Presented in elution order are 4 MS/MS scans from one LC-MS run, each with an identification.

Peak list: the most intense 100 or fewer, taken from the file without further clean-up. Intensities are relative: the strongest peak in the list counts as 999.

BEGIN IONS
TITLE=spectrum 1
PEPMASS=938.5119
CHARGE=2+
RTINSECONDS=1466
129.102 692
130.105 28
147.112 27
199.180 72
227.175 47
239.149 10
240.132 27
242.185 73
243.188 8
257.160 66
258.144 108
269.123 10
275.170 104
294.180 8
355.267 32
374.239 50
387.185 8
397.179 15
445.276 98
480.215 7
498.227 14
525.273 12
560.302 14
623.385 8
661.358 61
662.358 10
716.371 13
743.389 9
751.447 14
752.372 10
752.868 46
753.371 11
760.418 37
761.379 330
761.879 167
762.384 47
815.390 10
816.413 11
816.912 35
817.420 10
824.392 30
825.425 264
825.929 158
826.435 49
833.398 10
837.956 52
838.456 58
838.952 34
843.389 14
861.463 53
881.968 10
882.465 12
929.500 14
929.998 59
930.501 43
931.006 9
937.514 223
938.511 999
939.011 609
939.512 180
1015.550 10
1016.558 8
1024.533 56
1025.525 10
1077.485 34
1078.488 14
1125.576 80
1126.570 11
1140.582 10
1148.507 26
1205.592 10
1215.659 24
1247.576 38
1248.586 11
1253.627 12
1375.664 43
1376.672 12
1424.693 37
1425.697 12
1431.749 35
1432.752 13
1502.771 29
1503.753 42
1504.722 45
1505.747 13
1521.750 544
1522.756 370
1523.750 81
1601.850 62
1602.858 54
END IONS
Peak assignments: 938.51 is precursor^2; 129.10 is y1-18; 939.01 is precursor^2 iso1; 1521.75 is y14; 1522.76 is y14 iso1; 761.38 is y14^2; 825.43 is y15^2; 939.51 is precursor^2 iso2; 761.88 is y14^2 iso1; 825.93 is y15^2 iso1; 258.14 is y2-17; 275.17 is y2; 445.28 is y4; 1523.75 is y14 iso2; 1125.58 is y10; 242.19 is internal LK; 199.18 is a2; 257.16 is y2-18; 1601.85 is b15; 661.36 is y6; 930.00 is precursor-17^2; 1024.53 is y9; 1602.86 is b15 iso1; 861.46 is y8; 374.24 is y3; 826.44 is y15^2 iso2; 227.18 is b2; 762.38 is y14^2 iso2; 752.87 is y14-17^2; 1504.72 is y14-17; 930.50 is precursor-17^2 iso1; 1503.75 is y14-18; 760.42 is y7; 1424.69 is y13; 816.91 is y15-17^2; 1431.75 is b13; 355.27 is b3; 1502.77 is b14; 130.11 is y1-18 iso1; 147.11 is y1; 1215.66 is b11; 397.18 is internal PGNQ; 560.30 is y5; 498.23 is internal PGNQT; 929.50 is precursor-18^2; 751.45 is b7; 716.37 is b13^2; 1432.75 is b13 iso1; 882.47 is y16^2 iso1; 1253.63 is y11; 1425.70 is y13 iso1; 816.41 is y15-18^2; 753.37 is y14-17^2 iso1; 1126.57 is y10 iso1; 662.36 is y6 iso1; 881.97 is y16^2; 1015.55 is b9; 817.42 is y15-17^2 iso1; 752.37 is y14-18^2; 269.12 is internal PGN; 743.39 is y7-17; 931.01 is precursor-17^2 iso2; 1016.56 is b9 iso1; 243.19 is internal LK iso1; 623.39 is b6; 387.19 is internal VTDA
Potential peptides:
- LLKPGNQTYTVTDAVQK [0.99]
Modified residues: none
Formula: C83H138N22O27
Mass error: -0.5 ppm
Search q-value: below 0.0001
Stretches of unproven order: G5-N6

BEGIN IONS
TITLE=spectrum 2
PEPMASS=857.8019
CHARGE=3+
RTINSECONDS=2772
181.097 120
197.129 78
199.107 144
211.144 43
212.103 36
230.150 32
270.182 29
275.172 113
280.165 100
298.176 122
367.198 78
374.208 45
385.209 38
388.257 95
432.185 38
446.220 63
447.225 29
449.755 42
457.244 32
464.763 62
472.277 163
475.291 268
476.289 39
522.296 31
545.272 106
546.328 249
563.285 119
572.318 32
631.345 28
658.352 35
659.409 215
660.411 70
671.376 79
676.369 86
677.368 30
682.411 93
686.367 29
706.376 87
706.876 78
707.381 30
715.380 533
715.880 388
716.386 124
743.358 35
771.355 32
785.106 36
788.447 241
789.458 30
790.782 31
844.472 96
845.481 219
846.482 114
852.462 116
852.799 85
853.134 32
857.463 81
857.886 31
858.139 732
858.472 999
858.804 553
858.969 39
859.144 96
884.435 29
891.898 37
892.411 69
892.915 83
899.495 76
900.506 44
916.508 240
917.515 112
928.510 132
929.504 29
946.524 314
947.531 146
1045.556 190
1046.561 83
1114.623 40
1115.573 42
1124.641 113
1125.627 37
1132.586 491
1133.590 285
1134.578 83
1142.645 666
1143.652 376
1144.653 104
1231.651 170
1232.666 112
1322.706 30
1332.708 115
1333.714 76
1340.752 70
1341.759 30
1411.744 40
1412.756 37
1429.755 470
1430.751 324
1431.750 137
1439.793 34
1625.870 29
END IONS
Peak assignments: 1142.65 is b10; 715.38 is y14^2; 1132.59 is y11; 1429.76 is y14; 715.88 is y14^2 iso1; 1143.65 is b10 iso1; 1430.75 is y14 iso1; 946.52 is b8; 1133.59 is y11 iso1; 475.29 is y5; 546.33 is y6; 788.45 is y8; 916.51 is y9; 845.48 is b7; 659.41 is y7; 1045.56 is y10; 1231.65 is y12; 472.28 is b4; 947.53 is b8 iso1; 199.11 is internal TP; 1431.75 is y14 iso2; 928.51 is b8-18; 716.39 is y14^2 iso2; 298.18 is internal TPV; 181.10 is internal TP-18; 1332.71 is y13; 846.48 is b7 iso1; 275.17 is y3; 1124.64 is b10-18; 917.52 is y9 iso1; 1144.65 is b10 iso2; 280.17 is internal TPV-18; 388.26 is y4; 682.41 is b6; 706.38 is y14-18^2; 1046.56 is y10 iso1; 671.38 is internal PLYTPV; 197.13 is internal PV; 706.88 is y14-18^2 iso1; 899.50 is y9-17; 1333.71 is y13 iso1; 660.41 is y7 iso1; 1340.75 is b12; 464.76 is b8-18^2; 374.21 is internal PLY; 900.51 is y9-17 iso1; 211.14 is internal PL; 1115.57 is y11-17; 449.76 is y9-18^2; 1411.74 is y14-18; 385.21 is internal PTVS; 1412.76 is y14-18 iso1; 1125.63 is b10-17; 658.35 is y13-17^2; 1439.79 is b13; 230.15 is b2; 522.30 is b9^2; 1341.76 is b12 iso1; 789.46 is y8 iso1; 707.38 is y14-18^2 iso2; 1625.87 is y16
Potential peptides:
- TKLEPLYTPVPTVSEQELASLGAK [0.99]
Modified residues: none
Formula: C116H191N27O38
Mass error: -0.2 ppm
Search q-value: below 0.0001
Stretches of unproven order: T1-K2, L3-E4, P5-L6, G22-K24

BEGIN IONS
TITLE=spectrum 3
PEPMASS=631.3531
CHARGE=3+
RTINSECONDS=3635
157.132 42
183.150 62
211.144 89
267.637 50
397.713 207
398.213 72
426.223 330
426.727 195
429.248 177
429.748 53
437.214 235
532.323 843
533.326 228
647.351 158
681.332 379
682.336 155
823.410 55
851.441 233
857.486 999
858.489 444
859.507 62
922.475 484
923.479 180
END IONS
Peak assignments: 857.49 is y7; 532.32 is y4; 922.48 is b9; 858.49 is y7 iso1; 681.33 is b6; 426.22 is b8^2; 437.21 is b4; 851.44 is b8; 533.33 is y4 iso1; 397.71 is b7^2; 426.73 is b8^2 iso1; 923.48 is b9 iso1; 429.25 is y7^2; 647.35 is y5; 682.34 is b6 iso1; 211.14 is internal IP; 398.21 is b7^2 iso1; 183.15 is internal IP-28; 429.75 is y7^2 iso1; 267.64 is b5^2
Potential peptides:
- HAEVPFLGAIPIDPLFR [0.99]
Modified residues: none
Formula: C91H138N22O22
Mass error: +1.0 ppm
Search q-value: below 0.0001
Stretches of unproven order: H1-V4, P11-I12, P14-R17

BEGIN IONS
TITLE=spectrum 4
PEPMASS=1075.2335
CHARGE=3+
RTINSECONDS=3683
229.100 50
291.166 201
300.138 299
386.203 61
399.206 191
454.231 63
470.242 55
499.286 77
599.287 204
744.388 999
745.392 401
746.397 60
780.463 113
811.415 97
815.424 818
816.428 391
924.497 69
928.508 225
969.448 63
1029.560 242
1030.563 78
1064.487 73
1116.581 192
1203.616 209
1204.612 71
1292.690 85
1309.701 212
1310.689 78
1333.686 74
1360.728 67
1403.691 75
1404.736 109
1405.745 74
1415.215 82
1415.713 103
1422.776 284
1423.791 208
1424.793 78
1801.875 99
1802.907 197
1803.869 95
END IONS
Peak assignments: 744.39 is y7; 815.42 is y8; 745.39 is y7 iso1; 816.43 is y8 iso1; 300.14 is internal PMA; 1422.78 is b14; 1029.56 is y10; 928.51 is y9; 1309.70 is b13; 1203.62 is y12; 1423.79 is b14 iso1; 599.29 is internal PMAVAE; 291.17 is y3; 1116.58 is y11; 399.21 is y8-18^2; 780.46 is b8; 1801.88 is y18; 1292.69 is b13-17; 1424.79 is b14 iso2; 1030.56 is y10 iso1; 499.29 is b5; 1403.69 is y14; 1204.61 is y12 iso1; 454.23 is internal PQEV; 386.20 is internal ISNA; 746.40 is y7 iso2; 470.24 is internal PMAVA; 229.10 is internal PM
Potential peptides:
- IISNAPAISLEEAIPMAVAESSTLAPQEVSGK [0.90]
Modified residues: none
Formula: C140H235N35O49S
Mass error: +2.9 ppm
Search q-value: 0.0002
Stretches of unproven order: I1-A5, P6-I8, S9-A13, P15-V18, A19-E20, P26-V29, S30-K32

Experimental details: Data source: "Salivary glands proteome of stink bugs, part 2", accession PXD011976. This one is from Nezara viridula. Salivary gland proteomes of two phytophagous stink bugs, the invasive brown marmorated stink bug and the native southern green stink bug, were characterised by LC-MS/MS to compare salivary protein functions relevant to plant-insect interactions. This part of the dataset holds the southern green stink bug sample. Conditions of this sample: material: salivary glands; sex and stage: mature female; extract: soluble protein extract, trypsin digest. Proteolytic enzyme: trypsin. Run on Q Exactive Plus.